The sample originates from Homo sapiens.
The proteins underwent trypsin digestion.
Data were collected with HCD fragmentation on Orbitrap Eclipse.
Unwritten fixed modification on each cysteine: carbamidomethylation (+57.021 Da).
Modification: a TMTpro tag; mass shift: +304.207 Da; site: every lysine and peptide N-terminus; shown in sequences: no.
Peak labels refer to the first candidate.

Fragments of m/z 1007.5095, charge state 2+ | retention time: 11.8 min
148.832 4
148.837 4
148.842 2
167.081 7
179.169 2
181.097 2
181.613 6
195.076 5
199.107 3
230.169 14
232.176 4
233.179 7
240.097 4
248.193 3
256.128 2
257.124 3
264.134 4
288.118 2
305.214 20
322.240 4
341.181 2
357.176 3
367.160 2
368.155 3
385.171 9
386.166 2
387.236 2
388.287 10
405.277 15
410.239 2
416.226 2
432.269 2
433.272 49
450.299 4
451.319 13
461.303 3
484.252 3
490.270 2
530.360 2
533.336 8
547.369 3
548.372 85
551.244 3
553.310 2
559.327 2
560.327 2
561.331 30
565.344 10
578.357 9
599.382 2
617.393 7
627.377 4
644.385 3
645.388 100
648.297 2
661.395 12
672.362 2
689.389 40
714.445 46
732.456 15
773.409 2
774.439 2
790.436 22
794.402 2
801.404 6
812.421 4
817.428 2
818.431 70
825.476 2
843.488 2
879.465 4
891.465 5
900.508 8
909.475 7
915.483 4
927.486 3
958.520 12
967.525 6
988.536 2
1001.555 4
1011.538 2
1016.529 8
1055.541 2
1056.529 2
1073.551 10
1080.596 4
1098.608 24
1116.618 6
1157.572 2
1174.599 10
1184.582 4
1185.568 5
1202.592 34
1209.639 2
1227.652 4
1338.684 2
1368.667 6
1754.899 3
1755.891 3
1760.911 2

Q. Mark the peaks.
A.
ion	m/z
internal PT-H2O	181.097
internal PT	199.107
internal PTG	256.128
internal QQ	257.124
internal TGE	288.118
intact tag	305.214
internal QQE-H2O	368.155
internal EPTG	385.171
internal QQE	386.166
a1	405.277
b1	433.272
y1	451.319
y2-H2O	530.360
a2	533.336
y2	548.372
b2	561.331
y3-H3PO4	617.393
a3	661.395
b3-NH3	672.362
b3	689.389
y4-H3PO4	714.445
a4	790.436
b4-NH3	801.404
y4	812.421
b4	818.431
y5-H3PO4	843.488
y6-H3PO4	900.508
b5	915.483
precursor-H3PO4(2+)	958.520
a6	988.536
y7-H3PO4	1001.555
b6	1016.529
b7-H2O	1055.541
b7-NH3	1056.529
b7	1073.551
y8-H3PO4	1098.608
a8	1174.599
b8-H2O	1184.582
b8-NH3	1185.568
b8	1202.592
y9-H3PO4	1227.652
b10-H3PO4	1368.667

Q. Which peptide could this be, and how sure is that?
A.
1. QQQEPTGEPS(ph)PK	confident, 99%

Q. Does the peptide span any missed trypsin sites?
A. It has none.

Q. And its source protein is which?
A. High mobility group protein HMGI-C (HMGA2, P52926), residues 35 to 46.

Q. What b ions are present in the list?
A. b1, b2, b3, b4, b5, b6, b7 and b8.

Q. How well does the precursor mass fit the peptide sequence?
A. The calculated m/z equals 1007.5105; accordingly, the error equals -1.0 ppm.